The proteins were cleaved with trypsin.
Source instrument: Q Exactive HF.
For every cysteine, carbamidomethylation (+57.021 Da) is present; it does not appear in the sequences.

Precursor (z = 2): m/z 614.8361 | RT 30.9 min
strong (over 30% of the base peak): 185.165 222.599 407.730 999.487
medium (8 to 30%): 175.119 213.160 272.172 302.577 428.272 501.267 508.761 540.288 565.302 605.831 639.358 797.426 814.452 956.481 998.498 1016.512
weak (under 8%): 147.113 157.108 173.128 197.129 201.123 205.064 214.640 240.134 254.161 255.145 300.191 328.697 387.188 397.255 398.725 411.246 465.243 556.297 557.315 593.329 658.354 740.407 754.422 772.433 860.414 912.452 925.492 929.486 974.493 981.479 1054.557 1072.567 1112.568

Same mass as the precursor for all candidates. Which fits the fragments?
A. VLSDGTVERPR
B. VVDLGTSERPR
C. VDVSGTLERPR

Option A, VLSDGTVERPR. Series b and y, matched ions: 15 for A, 6 for B and 6 for C.

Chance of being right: 0.99
Identified fragments: 157.11: y1-H2O; 173.13: internal LS-CO; 175.12: y1; 185.17: a2; 201.12: internal LS; 213.16: b2; 254.16: y2-H2O; 255.15: y2-NH3; 272.17: y2; 300.19: b3; 328.70: y5^2; 387.19: internal GTVE; 398.73: y7-H2O^2; 407.73: y7^2; 411.25: y3-NH3; 428.27: y3; 465.24: y8^2; 508.76: y9^2; 540.29: y4-NH3; 556.30: y10-H2O^2; 557.32: y4; 565.30: y10^2; 605.83: precursor-H2O^2; 639.36: y5-NH3; 740.41: y6-NH3; 797.43: y7-NH3; 814.45: y7; 912.45: y8-NH3; 929.49: y8; 998.50: y9-H2O; 999.49: y9-NH3; 1016.51: y9; 1054.56: b10; 1112.57: y10-NH3